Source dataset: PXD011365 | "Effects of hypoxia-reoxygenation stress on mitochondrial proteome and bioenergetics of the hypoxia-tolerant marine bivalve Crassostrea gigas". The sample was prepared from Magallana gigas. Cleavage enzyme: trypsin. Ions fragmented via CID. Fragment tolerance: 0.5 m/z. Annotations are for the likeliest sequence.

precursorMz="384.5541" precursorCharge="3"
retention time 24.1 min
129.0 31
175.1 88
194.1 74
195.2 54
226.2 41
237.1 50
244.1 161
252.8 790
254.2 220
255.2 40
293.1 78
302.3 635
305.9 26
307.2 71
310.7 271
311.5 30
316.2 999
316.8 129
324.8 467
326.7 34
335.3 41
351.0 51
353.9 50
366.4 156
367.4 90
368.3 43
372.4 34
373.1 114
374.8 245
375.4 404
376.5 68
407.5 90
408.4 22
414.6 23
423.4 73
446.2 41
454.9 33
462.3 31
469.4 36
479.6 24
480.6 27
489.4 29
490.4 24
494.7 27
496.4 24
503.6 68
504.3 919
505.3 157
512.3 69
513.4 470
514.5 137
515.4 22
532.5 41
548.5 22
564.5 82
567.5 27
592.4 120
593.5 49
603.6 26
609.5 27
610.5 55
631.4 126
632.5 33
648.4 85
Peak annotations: 244.1 = y2; 252.8 = y4^2+; 302.3 = y5^2+; 324.8 = b5^2+; 373.1 = b6^2+; 407.5 = y3; 408.4 = y3 13C; 504.3 = y4; 505.3 = y4 13C; 648.4 = b5
Possible peptides:
1. KKYEVPYPK [0.95]
2. KKEYVIESR [0.05]
The evidence is split between these peptides.
PTMs: none | Formula: C56H86N12O14 | Calculated mass: 1150.6386 Da | Backbone bonds with an ion: 4 of 8